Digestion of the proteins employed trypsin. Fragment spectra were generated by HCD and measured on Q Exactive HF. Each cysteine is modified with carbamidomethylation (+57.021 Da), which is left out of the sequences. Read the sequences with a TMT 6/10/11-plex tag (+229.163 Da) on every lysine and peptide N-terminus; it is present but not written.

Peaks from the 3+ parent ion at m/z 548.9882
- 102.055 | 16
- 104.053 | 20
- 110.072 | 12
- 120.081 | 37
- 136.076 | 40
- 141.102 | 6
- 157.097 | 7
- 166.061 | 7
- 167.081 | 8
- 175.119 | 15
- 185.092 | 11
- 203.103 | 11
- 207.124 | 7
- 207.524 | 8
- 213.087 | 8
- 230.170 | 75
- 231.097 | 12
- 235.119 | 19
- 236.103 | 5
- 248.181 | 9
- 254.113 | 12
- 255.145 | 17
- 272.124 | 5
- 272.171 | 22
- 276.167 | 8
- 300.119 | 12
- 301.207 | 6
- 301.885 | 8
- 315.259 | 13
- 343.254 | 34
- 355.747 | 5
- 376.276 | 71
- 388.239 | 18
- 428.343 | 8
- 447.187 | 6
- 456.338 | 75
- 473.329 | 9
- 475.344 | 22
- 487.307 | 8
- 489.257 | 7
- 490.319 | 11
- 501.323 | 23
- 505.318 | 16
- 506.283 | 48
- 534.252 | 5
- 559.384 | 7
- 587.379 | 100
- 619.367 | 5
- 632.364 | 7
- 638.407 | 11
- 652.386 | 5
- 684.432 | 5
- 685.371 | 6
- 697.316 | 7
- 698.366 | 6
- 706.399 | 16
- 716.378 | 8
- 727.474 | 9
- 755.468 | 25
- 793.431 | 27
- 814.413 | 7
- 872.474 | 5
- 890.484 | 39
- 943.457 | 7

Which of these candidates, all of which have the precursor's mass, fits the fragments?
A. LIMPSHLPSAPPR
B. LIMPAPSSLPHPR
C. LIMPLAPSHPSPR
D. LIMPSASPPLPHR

Answer B: LIMPAPSSLPHPR.

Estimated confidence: confident, 99%
Explained peaks:
m/z 587.379: b3
m/z 230.170: tag ion
m/z 456.338: b2
m/z 506.283: y4
m/z 890.484: y8
m/z 343.254: b1
m/z 793.431: y7
m/z 755.468: b5
m/z 272.171: y2
m/z 104.053: imm(M)
m/z 235.119: internal PH
m/z 255.145: y2-NH3
m/z 706.399: y6
m/z 175.119: y1
m/z 315.259: a1
m/z 254.113: internal PSS-H2O
m/z 110.072: imm(H)
m/z 185.092: internal PS
m/z 727.474: a5
m/z 428.343: a2
m/z 167.081: internal PS-H2O
m/z 157.097: internal PS-CO
m/z 207.124: internal PH-CO
m/z 559.384: a3
m/z 489.257: y4-NH3
m/z 872.474: y8-H2O
m/z 684.432: b4
m/z 272.124: internal PSS
m/z 619.367: y5